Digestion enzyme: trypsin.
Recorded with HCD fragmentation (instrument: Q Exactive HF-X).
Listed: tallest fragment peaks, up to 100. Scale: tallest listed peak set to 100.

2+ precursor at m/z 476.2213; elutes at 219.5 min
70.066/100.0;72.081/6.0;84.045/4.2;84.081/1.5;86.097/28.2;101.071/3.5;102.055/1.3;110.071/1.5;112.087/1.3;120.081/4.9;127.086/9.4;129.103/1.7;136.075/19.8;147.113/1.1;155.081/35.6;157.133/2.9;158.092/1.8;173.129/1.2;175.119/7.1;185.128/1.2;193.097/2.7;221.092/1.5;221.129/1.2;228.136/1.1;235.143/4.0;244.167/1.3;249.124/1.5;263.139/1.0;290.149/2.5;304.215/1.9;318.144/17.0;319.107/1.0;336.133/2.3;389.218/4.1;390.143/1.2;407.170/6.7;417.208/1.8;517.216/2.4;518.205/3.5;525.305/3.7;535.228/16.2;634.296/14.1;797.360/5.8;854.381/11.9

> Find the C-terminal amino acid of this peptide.
Residue: arginine (R).

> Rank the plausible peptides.
PGYVQAC[+58.0055]R
Match confidence: high

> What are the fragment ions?
70.07 (imm P) | 72.08 (imm V) | 84.05 (imm Q-NH3) | 101.07 (imm Q) | 112.09 (imm R-NH3) | 127.09 (a2) | 136.08 (imm Y) | 155.08 (b2) | 158.09 (y1-NH3) | 175.12 (y1) | 193.10 (int(GY-CO)) | 221.09 (int(GY)) | 228.14 (int(VQ)) | 235.14 (int(YV-CO)) | 263.14 (int(YV)) | 290.15 (a3) | 318.14 (b3) | 319.11 (y2-NH3) | 336.13 (y2) | 389.22 (a4) | 390.14 (y3-NH3) | 407.17 (y3) | 417.21 (b4) | 517.22 (y4-H2O) | 518.21 (y4-NH3) | 535.23 (y4) | 634.30 (y5) | 797.36 (y6) | 854.38 (y7)